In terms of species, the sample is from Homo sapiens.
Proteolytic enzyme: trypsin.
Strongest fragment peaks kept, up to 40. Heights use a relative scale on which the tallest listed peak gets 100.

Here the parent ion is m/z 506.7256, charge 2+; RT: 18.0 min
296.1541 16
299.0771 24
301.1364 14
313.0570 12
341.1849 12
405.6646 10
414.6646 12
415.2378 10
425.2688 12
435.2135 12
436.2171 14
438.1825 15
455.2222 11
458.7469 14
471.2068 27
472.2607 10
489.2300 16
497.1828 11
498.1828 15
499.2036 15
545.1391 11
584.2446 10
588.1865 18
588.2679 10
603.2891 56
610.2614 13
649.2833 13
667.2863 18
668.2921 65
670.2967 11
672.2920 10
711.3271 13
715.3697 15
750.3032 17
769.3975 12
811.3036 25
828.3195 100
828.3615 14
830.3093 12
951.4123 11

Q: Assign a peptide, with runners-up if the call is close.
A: ALC[Carbamidomethyl]Y[Phospho]IHR
ID confidence: 99%

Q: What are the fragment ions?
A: y5^2 = 414.66; y6^2 = 471.21; b4 = 588.19; y4 = 668.29; y5-NH3 = 811.30; y5 = 828.32